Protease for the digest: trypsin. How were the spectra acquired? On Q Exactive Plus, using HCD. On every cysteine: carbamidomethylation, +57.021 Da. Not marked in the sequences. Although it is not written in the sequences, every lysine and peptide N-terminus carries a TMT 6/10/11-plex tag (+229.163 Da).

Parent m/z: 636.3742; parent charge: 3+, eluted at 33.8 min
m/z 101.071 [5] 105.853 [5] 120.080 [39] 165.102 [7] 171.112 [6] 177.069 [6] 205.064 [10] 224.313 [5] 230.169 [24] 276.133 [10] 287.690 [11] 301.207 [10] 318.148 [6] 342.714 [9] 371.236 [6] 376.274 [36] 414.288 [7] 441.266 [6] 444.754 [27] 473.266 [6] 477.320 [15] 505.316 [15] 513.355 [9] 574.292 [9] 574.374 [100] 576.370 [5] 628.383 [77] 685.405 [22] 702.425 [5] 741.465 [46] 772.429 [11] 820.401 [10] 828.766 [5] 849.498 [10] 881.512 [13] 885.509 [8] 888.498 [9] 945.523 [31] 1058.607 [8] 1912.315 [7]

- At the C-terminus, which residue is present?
  Lysine, i.e. K.

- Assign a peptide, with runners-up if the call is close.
  - ALVDIM[Oxidation]GLFQPTK, very strong, 99%

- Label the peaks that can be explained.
  y3 (574.374), b4 (628.383), b5 (741.465), imm F (120.080), y1 (376.274), b7 (945.523), whole tag (230.169), y4-NH3 (685.405), y2 (477.320), y3^2 (287.690), int. FQ (276.133), y5 (849.498), int. M[Oxidation]G (205.064), b1 (301.207), b3 (513.355), y4-H2O^2 (342.714), b6 (888.498), b8 (1058.607), b2 (414.288), int. GL (171.112), int. LVDI (441.266), int. M[Oxidation]G-CO (177.069), int. IM[Oxidation]G (318.148), y4 (702.425), imm Q (101.071)

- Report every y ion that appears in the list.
  y1, y2, y3, y4 and y5.

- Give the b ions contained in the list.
  b1, b2, b3, b4, b5, b6, b7 and b8.

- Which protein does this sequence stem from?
  carnitine O-palmitoyltransferase (CPT1A, Q6B842), residues 754 to 766.

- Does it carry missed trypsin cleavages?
  No.